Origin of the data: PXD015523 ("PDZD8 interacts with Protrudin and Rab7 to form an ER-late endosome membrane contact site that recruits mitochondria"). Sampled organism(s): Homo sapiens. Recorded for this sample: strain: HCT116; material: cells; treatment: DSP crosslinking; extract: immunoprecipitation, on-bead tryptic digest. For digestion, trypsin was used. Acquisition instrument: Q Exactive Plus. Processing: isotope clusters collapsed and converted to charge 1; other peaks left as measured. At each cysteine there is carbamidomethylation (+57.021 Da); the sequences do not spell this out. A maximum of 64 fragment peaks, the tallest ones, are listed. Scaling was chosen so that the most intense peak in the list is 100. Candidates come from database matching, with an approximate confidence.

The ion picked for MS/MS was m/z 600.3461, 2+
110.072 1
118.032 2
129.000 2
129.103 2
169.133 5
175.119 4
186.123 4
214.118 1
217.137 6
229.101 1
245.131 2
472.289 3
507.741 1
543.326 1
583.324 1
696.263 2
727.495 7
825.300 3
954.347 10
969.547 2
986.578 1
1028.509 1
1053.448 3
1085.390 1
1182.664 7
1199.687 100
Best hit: NVGSDIAVLRR
Conf.: fairly high
Not ruled out: none found
Modifications: none
Cleavages seen: 4 of 10
Taxon: Homo sapiens
Stretches of unproven order: G3-D5, I6-R10
Fragment annotation:
110.072 1 n/a
118.032 2 n/a
129.000 2 n/a
129.103 2 n/a
169.133 5 n/a
175.119 4 y1
186.123 4 a2
214.118 1 b2
217.137 6 n/a
229.101 1 n/a
245.131 2 n/a
472.289 3 n/a
507.741 1 n/a
543.326 1 y10(2+)
583.324 1 n/a
696.263 2 n/a
727.495 7 y6
825.300 3 n/a
954.347 10 n/a
969.547 2 y9-17
986.578 1 y9
1028.509 1 n/a
1053.448 3 n/a
1085.390 1 n/a
1182.664 7 n/a
1199.687 100 parent